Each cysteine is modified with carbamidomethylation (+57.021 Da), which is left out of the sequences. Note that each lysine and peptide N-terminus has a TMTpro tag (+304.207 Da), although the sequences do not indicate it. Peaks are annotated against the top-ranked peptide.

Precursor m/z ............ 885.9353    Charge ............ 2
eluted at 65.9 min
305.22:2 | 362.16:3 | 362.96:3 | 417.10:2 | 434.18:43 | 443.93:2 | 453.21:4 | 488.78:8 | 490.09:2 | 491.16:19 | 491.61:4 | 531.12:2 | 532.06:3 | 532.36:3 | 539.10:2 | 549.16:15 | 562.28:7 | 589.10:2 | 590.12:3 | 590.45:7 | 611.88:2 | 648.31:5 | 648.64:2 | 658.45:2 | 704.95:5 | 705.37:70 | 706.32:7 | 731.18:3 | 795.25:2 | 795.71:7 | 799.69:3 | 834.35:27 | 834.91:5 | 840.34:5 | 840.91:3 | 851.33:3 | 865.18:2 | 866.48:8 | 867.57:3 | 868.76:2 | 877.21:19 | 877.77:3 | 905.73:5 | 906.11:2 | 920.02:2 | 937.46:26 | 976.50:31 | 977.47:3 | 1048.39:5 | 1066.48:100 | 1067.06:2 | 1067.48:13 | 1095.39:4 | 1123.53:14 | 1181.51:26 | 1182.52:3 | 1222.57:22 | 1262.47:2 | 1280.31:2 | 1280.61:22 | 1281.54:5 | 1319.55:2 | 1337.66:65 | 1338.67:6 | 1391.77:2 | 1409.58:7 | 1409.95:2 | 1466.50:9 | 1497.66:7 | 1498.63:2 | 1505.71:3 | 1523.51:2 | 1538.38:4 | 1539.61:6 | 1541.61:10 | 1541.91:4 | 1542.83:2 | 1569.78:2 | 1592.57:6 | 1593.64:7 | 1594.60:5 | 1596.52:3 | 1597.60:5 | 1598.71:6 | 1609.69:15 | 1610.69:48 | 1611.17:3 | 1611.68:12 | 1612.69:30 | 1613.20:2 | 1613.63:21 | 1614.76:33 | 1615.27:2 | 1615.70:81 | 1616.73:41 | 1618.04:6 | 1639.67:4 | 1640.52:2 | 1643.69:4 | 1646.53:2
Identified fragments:
m/z 434.18: y3 +CVR
m/z 549.16: y4 +D
m/z 648.31: y5 +V
m/z 866.48: y7 +AF
m/z 937.46: y8 +A
m/z 1066.48: y9 +E
m/z 1181.51: y10 +D
m/z 1280.61: y11 +V
m/z 1409.58: y12 +E
m/z 362.16: b1 +G
m/z 491.16: b2 +E
m/z 590.45: b3 +V
m/z 705.37: b4 +D
m/z 834.35: b5 +E
m/z 976.50: b7 +AA
m/z 1123.53: b8 +F
m/z 1222.57: b9 +V
m/z 1337.66: b10 +D
m/z 1497.66: b11 +C
m/z 417.10: y3-17
m/z 531.12: y4-18
m/z 1048.39: y9-18
m/z 1262.47: y11-18
m/z 1319.55: b10-18
m/z 562.28: a3
m/z 877.21: precursor-18^2+
m/z 706.32: b4 isotope
m/z 867.57: y7 isotope
m/z 977.47: b7 isotope
m/z 1182.52: y10 isotope
m/z 1281.54: y11 isotope
m/z 1338.67: b10 isotope
m/z 1498.63: b11 isotope
Top hit: GEVDEAAFVDCVR, probability 99%
Molecular formula: C69[13C]7H120N18[15N]2O26S
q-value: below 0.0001
Neutral mass: 1769.856 Da
Residues whose order the peaks leave open: V12-R13

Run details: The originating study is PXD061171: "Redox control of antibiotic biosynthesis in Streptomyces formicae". Sample: Streptomyces formicae. Conditions of this sample: material: whole-cell biomass; medium: SFM agar; time: 5 days growth. Proteins were proteolysed with trypsin. Spectra were acquired by CID fragmentation; the instrument was Orbitrap Eclipse. Fragment tolerance: 0.5 m/z.